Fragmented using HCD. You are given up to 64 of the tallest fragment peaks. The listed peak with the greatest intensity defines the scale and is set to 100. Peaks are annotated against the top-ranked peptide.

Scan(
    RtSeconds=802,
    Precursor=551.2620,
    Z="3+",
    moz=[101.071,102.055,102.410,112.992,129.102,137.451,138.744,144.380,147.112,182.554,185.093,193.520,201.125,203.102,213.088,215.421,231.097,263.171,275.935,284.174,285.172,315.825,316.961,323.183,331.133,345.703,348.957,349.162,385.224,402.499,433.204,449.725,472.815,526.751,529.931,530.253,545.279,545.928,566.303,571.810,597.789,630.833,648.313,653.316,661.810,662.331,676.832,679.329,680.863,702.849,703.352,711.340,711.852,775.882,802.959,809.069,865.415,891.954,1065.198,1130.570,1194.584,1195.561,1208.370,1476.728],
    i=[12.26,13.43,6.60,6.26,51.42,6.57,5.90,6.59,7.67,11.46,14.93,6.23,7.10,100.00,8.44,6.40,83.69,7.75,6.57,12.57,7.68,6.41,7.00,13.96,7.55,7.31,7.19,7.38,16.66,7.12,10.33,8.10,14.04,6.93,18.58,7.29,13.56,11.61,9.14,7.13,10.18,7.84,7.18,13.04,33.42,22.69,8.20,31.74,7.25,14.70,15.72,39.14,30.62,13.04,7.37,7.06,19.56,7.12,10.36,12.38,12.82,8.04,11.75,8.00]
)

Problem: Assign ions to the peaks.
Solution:
imm(Q) 101.071
imm(E) 102.055
y1-H2O+ 129.102
y1+ 147.112
a2+ 203.102
b2-H2O+ 213.088
b2+ 231.097
y2+ 284.174
y3+ 385.224
y7++ 433.204
p-CH4SO+++ 529.931
y11-NH3++ 653.316
y11++ 661.810
y5+ 679.329
y12-NH3++ 702.849
y12-NH3++ isotope 703.352
y12++ 711.340
y13++ 775.882

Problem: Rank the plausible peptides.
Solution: TEVKSQNGEFM(ox)THK (high, 99%)

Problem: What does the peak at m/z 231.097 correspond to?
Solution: m/z 231.097, ion b2+, the first 2 residues (TE), charge 1+.

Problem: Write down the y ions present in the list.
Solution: y1, y2, y3, y5, y7, y11, y12 and y13.